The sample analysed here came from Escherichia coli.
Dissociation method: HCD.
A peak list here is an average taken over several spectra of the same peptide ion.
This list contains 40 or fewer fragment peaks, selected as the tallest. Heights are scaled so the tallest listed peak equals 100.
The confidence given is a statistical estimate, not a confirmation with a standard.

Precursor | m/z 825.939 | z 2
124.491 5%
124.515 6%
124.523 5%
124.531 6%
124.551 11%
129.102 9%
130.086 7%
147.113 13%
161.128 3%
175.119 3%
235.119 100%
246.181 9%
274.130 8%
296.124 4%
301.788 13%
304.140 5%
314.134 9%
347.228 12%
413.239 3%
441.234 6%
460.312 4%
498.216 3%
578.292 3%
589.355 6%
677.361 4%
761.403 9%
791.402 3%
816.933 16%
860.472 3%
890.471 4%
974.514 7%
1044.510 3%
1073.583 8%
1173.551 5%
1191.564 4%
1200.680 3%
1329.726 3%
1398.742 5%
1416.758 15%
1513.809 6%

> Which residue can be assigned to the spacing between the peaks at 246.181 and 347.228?
Delta = 101.047; match: threonine (T) (residue mass 101.048).

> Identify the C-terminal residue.
K (lysine).

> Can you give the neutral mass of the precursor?
The expression (m/z − 1.00728) × 2 evaluates to 1649.863 Da.

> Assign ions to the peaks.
{"235.119": "b2", "816.933": "parent-H2O++", "1416.758": "y13", "147.113": "y1", "347.228": "y3", "246.181": "y2", "129.102": "y1-H2O", "314.134": "int. PSE", "761.403": "y7", "1073.583": "y10", "974.514": "y9", "130.086": "y1-NH3", "1513.809": "y14", "589.355": "y5", "441.234": "int. PSEI[+14.0157]", "304.140": "b3-H2O", "1173.551": "b11-H2O", "1398.742": "y13-H2O", "460.312": "y4", "1191.564": "b11", "296.124": "int. PSE-H2O", "890.471": "b8", "677.361": "b6", "1329.726": "y12", "860.472": "y8", "791.402": "b7", "1200.680": "y11", "578.292": "b5", "1044.510": "b10-H2O"}

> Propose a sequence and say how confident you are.
HPSEI[+14.0157]VNVGDEITVK (99%)

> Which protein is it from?
Small ribosomal subunit protein bS1 (rpsA, P0AG67), residues 230 to 244.

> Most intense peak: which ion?
The peak at m/z 235.119 is b2: the first 2 residues (HP), charge 1+.

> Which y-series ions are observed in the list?
y1, y2, y3, y4, y5, y7, y8, y9, y10, y11, y12, y13 and y14.

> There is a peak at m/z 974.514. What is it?
Ion y9 is the peak at m/z 974.514: the last 9 residues (NVGDEITVK), charge 1+.